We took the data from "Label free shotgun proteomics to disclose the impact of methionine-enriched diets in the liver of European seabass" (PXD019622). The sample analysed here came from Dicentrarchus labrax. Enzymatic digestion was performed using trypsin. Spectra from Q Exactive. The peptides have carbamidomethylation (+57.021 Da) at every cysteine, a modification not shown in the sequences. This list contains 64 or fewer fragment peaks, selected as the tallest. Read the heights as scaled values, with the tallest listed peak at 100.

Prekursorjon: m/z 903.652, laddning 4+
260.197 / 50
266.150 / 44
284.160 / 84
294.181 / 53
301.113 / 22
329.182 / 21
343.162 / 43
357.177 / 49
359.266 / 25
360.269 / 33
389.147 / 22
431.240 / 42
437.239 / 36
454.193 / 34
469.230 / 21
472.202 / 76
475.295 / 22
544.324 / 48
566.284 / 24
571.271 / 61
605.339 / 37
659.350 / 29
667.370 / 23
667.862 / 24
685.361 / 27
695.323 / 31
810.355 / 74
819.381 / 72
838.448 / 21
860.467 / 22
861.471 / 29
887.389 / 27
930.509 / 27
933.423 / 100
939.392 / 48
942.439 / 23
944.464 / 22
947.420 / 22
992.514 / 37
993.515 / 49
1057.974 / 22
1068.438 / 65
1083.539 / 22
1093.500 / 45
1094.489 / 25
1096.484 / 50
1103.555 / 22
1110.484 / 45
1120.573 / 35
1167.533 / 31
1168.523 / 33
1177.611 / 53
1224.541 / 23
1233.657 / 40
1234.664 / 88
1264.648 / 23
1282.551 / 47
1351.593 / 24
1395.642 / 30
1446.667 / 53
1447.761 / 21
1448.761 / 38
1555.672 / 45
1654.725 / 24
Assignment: SPVPPLEEEDEEFDDTKVCLDAYNCDLHFK
Confidence in the match: confident
Molecular formula: C157H231N37O57S2 | Explained intensity: 38% | Bond coverage: 16 of 29 | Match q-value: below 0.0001 | Protein match: Heterogeneous nuclear ribonucleoprotein U (hnrnpub, A0A8C4DD42) | Location: 199-228 | Observed mass: 3610.579 Da
Peak annotations: 266.150 (b3-H2O) | 284.160 (b3) | 294.181 (y2) | 389.147 (int(CLD)) | 431.240 (y3) | 437.239 (int(PPLE)) | 469.230 (int(PLEE)) | 544.324 (y4) | 566.284 (int(PPLEE)) | 659.350 (y5) | 695.323 (int(PPLEEE)) | 819.381 (y6) | 933.423 (y7) | 942.439 (y15 2+) | 1093.500 (b10) | 1096.484 (y8) | 1167.533 (y9) | 1282.551 (y10) | 1351.593 (b12) | 1395.642 (y11) | 1555.672 (y12) | 1654.725 (y13)